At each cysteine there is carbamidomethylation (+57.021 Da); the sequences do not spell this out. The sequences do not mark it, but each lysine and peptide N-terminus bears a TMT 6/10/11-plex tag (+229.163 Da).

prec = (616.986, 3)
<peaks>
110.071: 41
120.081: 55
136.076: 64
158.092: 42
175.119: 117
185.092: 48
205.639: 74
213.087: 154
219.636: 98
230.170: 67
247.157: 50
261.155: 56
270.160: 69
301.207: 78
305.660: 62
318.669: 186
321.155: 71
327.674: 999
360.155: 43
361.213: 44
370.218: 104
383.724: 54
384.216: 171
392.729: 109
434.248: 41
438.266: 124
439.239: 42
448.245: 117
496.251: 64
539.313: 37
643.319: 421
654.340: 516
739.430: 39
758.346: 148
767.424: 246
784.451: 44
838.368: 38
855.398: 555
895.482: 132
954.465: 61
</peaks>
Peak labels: 175.119 (y1) | 496.251 (y4) | 643.319 (y5) | 758.346 (y6) | 855.398 (y7) | 954.465 (y8) | 301.207 (b1) | 438.266 (b2) | 219.636 (b2 2+) | 539.313 (b3) | 270.160 (b3 2+) | 654.340 (b4) | 327.674 (b4 2+) | 767.424 (b5) | 384.216 (b5 2+) | 895.482 (b6) | 448.245 (b6 2+) | 158.092 (y1-NH3) | 321.155 (y2-NH3) | 838.368 (y7-NH3) | 261.155 (b3-H2O 2+) | 318.669 (b4-H2O 2+) | 439.239 (b6-H2O 2+) | 739.430 (a5) | 185.092 (internal PD-CO) | 213.087 (internal PD) | 360.155 (internal PDF) | 110.071 (imm(H)) | 120.081 (imm(F)) | 136.076 (imm(Y)) | 230.170 (tag ion)
Assignment: AHTDLQVPDFSAYR [0.99]
Molecular formula: C80[13C]4H126N21[15N]O25; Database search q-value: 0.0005; Residues the ladder does not order: S11-Y13

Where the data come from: The sample under study is from Drosophila melanogaster. Conditions of this sample: material: embryos; time: 18-24 h after egg laying; extract: anti-HA immunoprecipitation; mixed conditions: BRWD3-HA IP and Oregon-R control IP, 3 replicates each. Proteins were cut into peptides with trypsin. These are HCD spectra acquired on Orbitrap Fusion.